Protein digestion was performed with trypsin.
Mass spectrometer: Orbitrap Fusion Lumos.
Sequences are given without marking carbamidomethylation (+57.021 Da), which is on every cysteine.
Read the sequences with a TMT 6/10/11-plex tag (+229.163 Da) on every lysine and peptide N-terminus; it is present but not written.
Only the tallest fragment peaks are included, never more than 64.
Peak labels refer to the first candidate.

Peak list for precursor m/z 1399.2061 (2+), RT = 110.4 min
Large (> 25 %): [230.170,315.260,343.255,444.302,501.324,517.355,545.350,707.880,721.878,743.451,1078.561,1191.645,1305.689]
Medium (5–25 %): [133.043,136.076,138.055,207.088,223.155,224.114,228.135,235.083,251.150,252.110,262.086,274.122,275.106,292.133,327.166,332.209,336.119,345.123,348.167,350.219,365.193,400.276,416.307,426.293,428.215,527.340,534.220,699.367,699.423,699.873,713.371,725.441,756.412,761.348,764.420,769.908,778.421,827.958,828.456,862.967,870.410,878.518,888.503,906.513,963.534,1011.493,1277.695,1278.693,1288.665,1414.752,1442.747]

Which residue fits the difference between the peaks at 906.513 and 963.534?
With a residue mass of 57.021, glycine (G) matches the gap of 57.021.

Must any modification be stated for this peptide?
Yes, it carries oxidation on M17.

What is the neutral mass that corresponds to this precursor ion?
The expression (m/z − 1.00728) × 2 evaluates to 2796.398 Da.

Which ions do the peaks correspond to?
Imm-C(cam) (133.043), Imm-Y (136.076), internal HL-CO (223.155), internal NH-CO (224.114), internal LN (228.135), whole tag (230.170), internal HL (251.150), internal NH (252.110), internal TC (262.086), y2-H2O (274.122), y2 (292.133), a1 (315.260), internal YGD (336.119), b1 (343.255), internal HLV (350.219), internal LNH (365.193), a2 (416.307), b2-H2O (426.293), b2 (444.302), a3 (517.355), b3-H2O (527.340), internal PTYGD (534.220), b3 (545.350), b5-H2O (725.441), b5 (743.451), b12-NH3++ (769.908), b12++ (778.421), b13++ (827.958), b13++ iso1 (828.456), a6 (878.518), b6-H2O (888.503), b6 (906.513), b7 (963.534), b8 (1078.561), b9 (1191.645), a10 (1277.695), a10 iso1 (1278.693), b10-NH3 (1288.665), b10 (1305.689), a11 (1414.752), b11 (1442.747)

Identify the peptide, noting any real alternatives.
1. LTTPTYGDLNHLVSATM(ox)SGVTTCL | confident